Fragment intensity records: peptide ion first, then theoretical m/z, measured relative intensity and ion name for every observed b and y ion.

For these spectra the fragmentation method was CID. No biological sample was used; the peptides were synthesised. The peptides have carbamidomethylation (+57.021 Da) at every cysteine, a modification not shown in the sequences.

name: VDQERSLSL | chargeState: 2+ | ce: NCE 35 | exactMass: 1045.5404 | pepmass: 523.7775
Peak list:
(215.103; 8) b2
(219.134; 53) y2
(288.179; 1) y5++
(332.218; 2) y3
(343.161; 6) b3
(352.701; 1) y6++
(358.172; 1) b6++
(414.714; 5) b7++
(416.730; 30) y7++
(419.250; 4) y4
(458.230; 43) b8++
(472.204; 5) b4
(474.243; 4) y8++
(575.351; 12) y5
(628.305; 13) b5
(704.394; 16) y6
(715.337; 10) b6
(828.421; 100) b7
(832.452; 18) y7
(915.453; 21) b8
(947.479; 6) y8

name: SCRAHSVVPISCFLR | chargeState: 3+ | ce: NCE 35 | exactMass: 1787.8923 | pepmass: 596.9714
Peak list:
(175.119; 1) y1
(218.139; 1) y3++
(238.108; 1) b4++
(248.070; 1) b2
(288.203; 2) y2
(298.155; 1) y4++
(306.637; 2) b5++
(350.153; 7) b6++
(398.213; 1) y6++
(399.687; 31) b7++
(404.171; 2) b3
(435.271; 21) y3
(446.739; 64) y7++
(449.222; 100) b8++
(475.208; 4) b4
(496.273; 20) y8++
(497.748; 9) b9++
(545.807; 3) y9++
(554.290; 8) b10++
(595.302; 1) y4
(612.267; 4) b5
(682.334; 20) y5
(693.372; 2) y12++
(699.299; 2) b6
(751.356; 4) b13++
(771.422; 3) y13++
(795.418; 7) y6
(798.368; 10) b7
(807.898; 3) b14++
(851.437; 2) y14++
(892.471; 85) y7
(897.436; 32) b8
(991.539; 9) y8
(994.489; 1) b9
(1090.608; 1) y9
(1107.573; 1) b10
(1177.640; 1) y10

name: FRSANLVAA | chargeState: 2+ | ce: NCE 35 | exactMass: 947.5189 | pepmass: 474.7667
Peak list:
(161.092; 25) y2
(260.160; 4) y3
(304.177; 2) b2
(345.190; 4) b6++
(373.245; 3) y4
(391.209; 1) b3
(394.724; 25) b7++
(401.233; 1) y8++
(430.243; 100) b8++
(462.246; 1) b4
(487.287; 1) y5
(558.325; 1) y6
(576.289; 2) b5
(645.357; 1) y7
(689.373; 11) b6
(788.441; 76) b7
(801.458; 1) y8
(859.478; 2) b8

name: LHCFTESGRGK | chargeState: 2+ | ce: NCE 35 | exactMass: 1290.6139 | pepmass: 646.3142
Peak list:
(204.134; 4) y2
(251.150; 55) b2
(330.152; 1) b5++
(360.235; 1) y3
(411.181; 20) b3
(417.257; 9) y4
(438.189; 1) b7++
(441.227; 3) y8++
(466.700; 1) b8++
(504.289; 20) y5
(521.243; 6) y9++
(544.751; 11) b9++
(558.249; 7) b4
(573.261; 19) b10++
(589.772; 74) y10++
(633.331; 11) y6
(659.297; 7) b5
(734.379; 17) y7
(788.340; 12) b6
(875.372; 3) b7
(881.448; 44) y8
(932.393; 2) b8
(1041.478; 100) y9
(1088.494; 4) b9
(1145.516; 3) b10
(1178.537; 1) y10

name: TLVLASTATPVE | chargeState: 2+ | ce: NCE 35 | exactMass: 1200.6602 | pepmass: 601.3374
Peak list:
(215.139; 6) b2
(247.129; 12) y2
(314.207; 16) b3
(344.182; 100) y3
(427.292; 26) b4
(445.229; 66) y4
(498.329; 81) b5
(516.266; 34) y5
(585.361; 71) b6
(617.314; 68) y6
(686.408; 31) b7
(704.346; 95) y7
(757.445; 57) b8
(775.383; 38) y8
(858.493; 96) b9
(888.467; 25) y9
(955.546; 22) b10
(987.536; 4) y10
(1054.614; 75) b11

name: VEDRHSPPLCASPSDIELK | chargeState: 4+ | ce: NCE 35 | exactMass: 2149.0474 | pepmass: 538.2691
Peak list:
(195.123; 1) y3++
(213.107; 2) b5+++
(229.118; 3) b2
(242.117; 1) b6+++
(250.627; 1) b4++
(260.197; 3) y2
(274.468; 1) b7+++
(309.179; 2) y5++
(319.156; 1) b5++
(344.145; 1) b3
(344.514; 1) b9+++
(362.672; 5) b6++
(389.239; 2) y3
(397.857; 8) b10+++
(401.221; 45) y7++
(411.199; 2) b7++
(421.536; 12) b11+++
(444.737; 17) y8++
(450.547; 100) b12+++
(459.725; 2) b8++
(480.256; 5) y9++
(482.898; 4) b13+++
(500.246; 6) b4
(502.324; 9) y4
(511.909; 14) b14+++
(516.267; 21) b9++
(550.251; 2) b15+++
(550.943; 6) y15+++
(560.271; 1) y10++
(587.946; 3) b16+++
(596.282; 15) b10++
(616.813; 2) y11++
(617.350; 6) y5
(630.960; 4) b17+++
(631.801; 47) b11++
(637.305; 5) b5
(665.340; 6) y12++
(668.655; 7) b18+++
(675.317; 58) b12++
(684.334; 5) y18+++
(704.383; 9) y6
(713.866; 6) y13++
(724.337; 5) b6
(767.359; 2) b14++
(801.435; 57) y7
(821.390; 1) b7
(824.873; 2) b15++
(825.911; 2) y15++
(881.415; 1) b16++
(888.467; 3) y8
(918.443; 1) b8
(945.936; 1) b17++
(959.504; 1) y9
(961.475; 1) y17++
(1446.679; 1) b13

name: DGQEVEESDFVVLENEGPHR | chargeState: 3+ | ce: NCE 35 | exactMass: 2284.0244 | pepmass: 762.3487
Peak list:
(298.151; 1) y5++
(301.114; 4) b3
(312.178; 1) y2
(355.172; 2) y6++
(409.231; 2) y3
(430.157; 9) b4
(466.252; 4) y4
(476.236; 3) y8++
(529.225; 9) b5
(575.304; 1) y10++
(595.295; 2) y5
(648.838; 8) y11++
(658.268; 5) b6
(706.352; 12) y12++
(709.338; 5) y6
(787.310; 2) b7
(814.389; 24) y14++
(838.380; 1) y7
(874.342; 1) b8
(878.910; 100) y15++
(928.445; 56) y16++
(951.464; 3) y8
(989.369; 1) b9
(992.966; 53) y17++
(1050.533; 1) y9
(1055.964; 3) b19++
(1056.995; 2) y18++
(1085.506; 1) y19++
(1136.438; 1) b10
(1149.601; 1) y10
(1235.506; 1) b11
(1296.670; 1) y11
(1334.575; 1) b12
(1576.701; 1) b14

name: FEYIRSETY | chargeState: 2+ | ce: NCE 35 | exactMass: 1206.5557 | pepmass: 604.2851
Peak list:
(182.081; 8) y1
(277.118; 45) b2
(283.129; 21) y2
(355.187; 1) b5++
(398.703; 1) b6++
(412.171; 1) y3
(440.182; 19) b3
(463.224; 2) b7++
(466.230; 7) y7++
(499.203; 8) y4
(513.748; 41) b8++
(530.751; 1) y8++
(553.266; 7) b4
(655.305; 26) y5
(709.367; 14) b5
(768.389; 24) y6
(796.399; 3) b6
(925.441; 36) b7
(931.452; 100) y7
(1026.489; 29) b8
(1060.495; 2) y8

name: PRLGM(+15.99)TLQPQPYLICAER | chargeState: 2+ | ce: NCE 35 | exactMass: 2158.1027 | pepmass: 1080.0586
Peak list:
(367.245; 1) b3
(375.199; 4) y3
(424.267; 3) b4
(535.229; 10) y4
(571.302; 3) b5
(575.290; 1) y9++
(618.332; 3) b11++
(623.816; 3) y10++
(648.313; 9) y5
(672.350; 3) b6
(687.845; 3) y11++
(699.864; 1) b12++
(744.387; 6) y12++
(756.406; 9) b13++
(761.397; 11) y6
(785.434; 12) b7
(794.911; 6) y13++
(812.948; 2) b14++
(892.963; 4) b15++
(913.492; 34) b8
(924.461; 5) y7
(993.003; 9) b17++
(1010.545; 7) b9
(1021.514; 45) y8
(1031.532; 21) y17++
(1138.604; 15) b10
(1149.572; 3) y9
(1235.656; 1) b11
(1246.625; 100) y10
(1374.683; 21) y11
(1398.720; 7) b12
(1487.767; 25) y12
(1511.804; 6) b13
(1588.815; 15) y13
(1624.888; 11) b14
(1792.872; 4) y15
(1905.956; 10) y16
(1984.998; 47) b17

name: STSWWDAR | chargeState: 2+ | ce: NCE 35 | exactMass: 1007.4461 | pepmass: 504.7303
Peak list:
(175.119; 4) y1
(189.087; 22) b2
(246.156; 27) y2
(274.135; 6) y4++
(276.119; 2) b3
(361.183; 18) y3
(367.174; 2) y5++
(410.690; 37) y6++
(461.214; 4) y7++
(462.198; 11) b4
(547.262; 64) y4
(648.278; 7) b5
(733.342; 31) y5
(763.305; 16) b6
(820.374; 100) y6
(834.342; 3) b7
(921.421; 1) y7

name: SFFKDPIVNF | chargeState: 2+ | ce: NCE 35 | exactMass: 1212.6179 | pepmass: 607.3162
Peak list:
(235.108; 17) b2
(280.129; 47) y2
(313.153; 1) b5++
(379.198; 16) y3
(382.176; 8) b3
(418.221; 1) b7++
(467.755; 10) b8++
(490.266; 8) y8++
(492.282; 1) y4
(510.271; 8) b4
(524.777; 65) b9++
(563.800; 1) y9++
(589.334; 15) y5
(625.298; 11) b5
(704.361; 11) y6
(722.351; 1) b6
(832.456; 11) y7
(835.435; 41) b7
(934.503; 100) b8
(979.525; 42) y8
(1048.546; 8) b9

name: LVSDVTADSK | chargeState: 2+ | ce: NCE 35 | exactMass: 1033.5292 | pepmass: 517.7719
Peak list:
(213.160; 21) b2
(234.145; 4) y2
(300.192; 2) b3
(349.172; 2) y3
(368.180; 1) y7++
(411.696; 1) y8++
(415.219; 4) b4
(420.209; 3) y4
(461.230; 1) y9++
(521.257; 1) y5
(615.335; 2) b6
(620.325; 4) y6
(686.372; 1) b7
(735.352; 4) y7
(801.399; 4) b8
(822.384; 100) y8
(888.431; 1) b9
(921.452; 1) y9

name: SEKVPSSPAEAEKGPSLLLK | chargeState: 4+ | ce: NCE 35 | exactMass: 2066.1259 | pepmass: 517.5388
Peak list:
(147.113; 1) y1
(173.092; 1) b3++
(187.144; 1) y3++
(217.082; 2) b2
(222.626; 1) b4++
(260.197; 1) y2
(271.153; 1) b5++
(285.860; 1) y8+++
(287.202; 1) y5++
(314.669; 2) b6++
(345.177; 1) b3
(358.185; 6) b7++
(364.239; 1) y7++
(373.281; 1) y3
(395.568; 1) y11+++
(406.711; 2) b8++
(419.247; 1) y12+++
(428.287; 2) y8++
(442.230; 5) b9++
(444.245; 3) b4
(447.561; 1) b13+++
(451.598; 100) y13+++
(480.608; 14) y14+++
(486.365; 1) y4
(492.808; 2) y9++
(506.751; 3) b10++
(528.327; 7) y10++
(541.298; 1) b5
(541.970; 3) y16+++
(542.269; 3) b11++
(573.397; 1) y5
(574.993; 1) y17+++
(592.848; 16) y11++
(603.319; 1) b18+++
(617.691; 17) y18+++
(628.330; 14) b6
(628.366; 14) y12++
(641.014; 1) b19+++
(660.705; 1) y19+++
(670.450; 1) y6
(670.838; 1) b13++
(676.893; 48) y13++
(699.349; 1) b14++
(715.362; 15) b7
(720.409; 7) y14++
(727.471; 1) y7
(763.925; 2) y15++
(791.391; 1) b16++
(812.415; 1) b8
(812.451; 1) y16++
(847.933; 1) b17++
(855.566; 1) y8
(861.985; 1) y17++
(883.452; 1) b9
(984.609; 1) y9
(1012.495; 1) b10
(1055.646; 1) y10
(1212.574; 1) b12